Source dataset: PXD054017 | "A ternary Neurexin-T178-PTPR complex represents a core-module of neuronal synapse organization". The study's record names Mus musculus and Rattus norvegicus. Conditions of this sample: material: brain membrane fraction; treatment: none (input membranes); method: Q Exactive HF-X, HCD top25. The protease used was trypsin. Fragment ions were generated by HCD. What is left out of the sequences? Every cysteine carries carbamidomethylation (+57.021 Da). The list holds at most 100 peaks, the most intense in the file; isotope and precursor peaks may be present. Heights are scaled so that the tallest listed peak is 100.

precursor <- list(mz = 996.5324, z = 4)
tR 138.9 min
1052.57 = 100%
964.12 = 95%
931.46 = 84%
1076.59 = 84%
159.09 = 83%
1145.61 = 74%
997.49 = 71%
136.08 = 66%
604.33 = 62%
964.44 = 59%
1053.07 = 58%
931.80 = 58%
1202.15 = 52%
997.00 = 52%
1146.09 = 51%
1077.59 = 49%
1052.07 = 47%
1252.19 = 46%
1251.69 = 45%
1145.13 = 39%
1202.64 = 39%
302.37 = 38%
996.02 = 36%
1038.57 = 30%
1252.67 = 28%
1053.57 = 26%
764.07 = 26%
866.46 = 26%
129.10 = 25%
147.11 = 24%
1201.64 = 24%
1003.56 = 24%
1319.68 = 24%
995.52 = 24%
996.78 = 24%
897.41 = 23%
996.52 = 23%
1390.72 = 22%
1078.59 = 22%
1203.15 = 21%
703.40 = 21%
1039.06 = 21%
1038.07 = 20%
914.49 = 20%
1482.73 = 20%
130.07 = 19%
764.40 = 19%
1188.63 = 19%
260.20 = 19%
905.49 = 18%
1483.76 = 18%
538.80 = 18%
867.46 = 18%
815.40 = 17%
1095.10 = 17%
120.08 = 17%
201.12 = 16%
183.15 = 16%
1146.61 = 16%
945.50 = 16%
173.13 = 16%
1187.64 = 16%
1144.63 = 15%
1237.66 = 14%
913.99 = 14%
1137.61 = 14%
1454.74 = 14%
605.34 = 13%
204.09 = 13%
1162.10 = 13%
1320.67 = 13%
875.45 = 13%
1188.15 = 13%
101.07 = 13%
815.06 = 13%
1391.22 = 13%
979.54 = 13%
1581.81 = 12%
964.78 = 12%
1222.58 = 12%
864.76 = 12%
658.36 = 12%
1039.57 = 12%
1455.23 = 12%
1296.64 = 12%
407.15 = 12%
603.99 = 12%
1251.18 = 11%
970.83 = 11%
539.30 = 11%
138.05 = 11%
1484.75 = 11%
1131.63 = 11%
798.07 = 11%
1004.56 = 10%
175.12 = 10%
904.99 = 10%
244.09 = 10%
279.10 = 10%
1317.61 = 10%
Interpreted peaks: 147.11: y1 +K | 260.20: y2 +L | 604.33: y6 | 703.40: y7 +V | 866.46: y8 +Y | 979.54: y9 +L | 1076.59: y10 +P | 538.80: y10²⁺ | 1319.68: y12 +DQ | 1482.73: y13 +Y | 1581.81: y14 +V | 913.99: b15²⁺ | 1052.07: b17²⁺ +YI | 1201.64: b19²⁺ +WL | 1251.18: b20²⁺ +V | 129.10: y1-H2O | 1187.64: y11-NH3 | 904.99: b15-H2O²⁺ | 905.49: b15-NH3²⁺ | 996.52: prec⁴⁺ | 407.15: int(YDQ) | 539.30: int(RPWV) | 101.07: immonium Q | 136.08: immonium Y | 159.09: immonium W | 605.34: y6 M+1 | 867.46: y8 M+1 | 914.49: b15²⁺ M+1 | 996.78: prec⁴⁺ M+1 | 1052.57: b17²⁺ M+1 | 1053.07: b17²⁺ M+2 | 1053.57: b17²⁺ M+3 | 1077.59: y10 M+1 | 1078.59: y10 M+2 | 1188.63: y11-NH3 M+1 | 1202.15: b19²⁺ M+1 | 1202.64: b19²⁺ M+2 | 1203.15: b19²⁺ M+3 | 1320.67: y12 M+1 | 1483.76: y13 M+1 | 1484.75: y13 M+2
Possible identities:
* VDHRPWVLRPMPLQTYIWLVYDQPLYVGSAELK (confidence 0.99)
PTMs: none
Molecular formula: C189H284N46O47S
Error: +0.9 ppm
Bond coverage: 12 of 32
From protein: Contactin-associated protein 1 (Cntnap1, O54991)
Residues: 892-924
Protein's organism: Mus musculus
Measured neutral mass: 3982.100 Da
Order taken from the database: V1-T15, Y16-I17, W18-L19, D22-Q23, G28-E31